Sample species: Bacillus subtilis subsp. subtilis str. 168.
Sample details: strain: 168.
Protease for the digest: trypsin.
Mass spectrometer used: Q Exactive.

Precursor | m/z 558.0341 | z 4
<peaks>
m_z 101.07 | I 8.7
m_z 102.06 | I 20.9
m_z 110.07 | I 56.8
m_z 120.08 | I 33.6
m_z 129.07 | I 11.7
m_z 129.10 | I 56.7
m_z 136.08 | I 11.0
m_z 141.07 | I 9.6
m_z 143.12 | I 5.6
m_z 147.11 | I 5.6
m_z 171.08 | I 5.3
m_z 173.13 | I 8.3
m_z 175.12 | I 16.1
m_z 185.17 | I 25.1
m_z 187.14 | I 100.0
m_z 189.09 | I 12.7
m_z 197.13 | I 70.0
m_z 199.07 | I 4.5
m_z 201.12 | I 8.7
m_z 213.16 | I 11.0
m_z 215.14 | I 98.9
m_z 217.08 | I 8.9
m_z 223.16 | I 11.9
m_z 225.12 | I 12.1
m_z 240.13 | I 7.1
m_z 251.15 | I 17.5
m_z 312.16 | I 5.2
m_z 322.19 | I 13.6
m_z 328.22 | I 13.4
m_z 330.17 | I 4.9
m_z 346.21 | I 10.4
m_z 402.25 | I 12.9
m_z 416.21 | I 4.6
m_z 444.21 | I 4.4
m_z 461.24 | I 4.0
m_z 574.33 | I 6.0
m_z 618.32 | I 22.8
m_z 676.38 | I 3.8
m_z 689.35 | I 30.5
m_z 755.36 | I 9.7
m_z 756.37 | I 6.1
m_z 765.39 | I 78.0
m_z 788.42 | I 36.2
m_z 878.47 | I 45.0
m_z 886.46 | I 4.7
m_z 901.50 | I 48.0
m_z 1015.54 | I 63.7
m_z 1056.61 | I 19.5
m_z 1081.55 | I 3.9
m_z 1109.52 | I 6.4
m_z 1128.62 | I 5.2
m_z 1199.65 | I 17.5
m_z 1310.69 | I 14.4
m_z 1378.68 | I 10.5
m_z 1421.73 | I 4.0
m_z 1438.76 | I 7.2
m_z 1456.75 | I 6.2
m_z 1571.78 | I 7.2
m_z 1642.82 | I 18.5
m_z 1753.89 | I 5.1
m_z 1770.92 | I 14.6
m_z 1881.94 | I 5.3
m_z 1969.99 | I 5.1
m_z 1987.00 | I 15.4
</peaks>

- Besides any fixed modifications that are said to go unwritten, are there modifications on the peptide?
  No, there is none to report.

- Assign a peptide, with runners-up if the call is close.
  ELSEKADEQAIHIFSENLR
Confidence: 0.99

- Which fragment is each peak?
  175.12 y1 | 402.25 y3 | 618.32 y5 | 765.39 y6 | 878.47 y7 | 1015.54 y8 | 1128.62 y9 | 1199.65 y10 | 1456.75 y12 | 1571.78 y13 | 1642.82 y14 | 1770.92 y15 | 1987.00 y17 | 330.17 b3 | 1310.69 y11-17 | 1438.76 y12-18 | 1753.89 y15-17 | 1881.94 y16-18 | 225.12 b2-18 | 312.16 b3-18 | 755.36 b7-18 | 102.06 a1 | 215.14 a2 | 173.13 internal-LS-28 | 189.09 internal-SE-28 | 199.07 internal-SE-18 | 201.12 internal-LS | 217.08 internal-SE | 223.16 internal-IH-28 | 251.15 internal-IH | 322.19 internal-AIH | 416.21 internal-SEKA | 444.21 internal-EKAD | 101.07 immonium Q | 110.07 immonium H | 120.08 immonium F

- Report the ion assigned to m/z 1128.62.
  m/z 1128.62 is assigned as y9, that is, the last 9 residues (IHIFSENLR), charge 1+.

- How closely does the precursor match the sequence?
  From the calculated m/z, 558.0341, an error of 0.0 ppm follows.

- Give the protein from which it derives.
  Uncharacterized protein YdcI (ydcI, O31489), residues 292 to 310.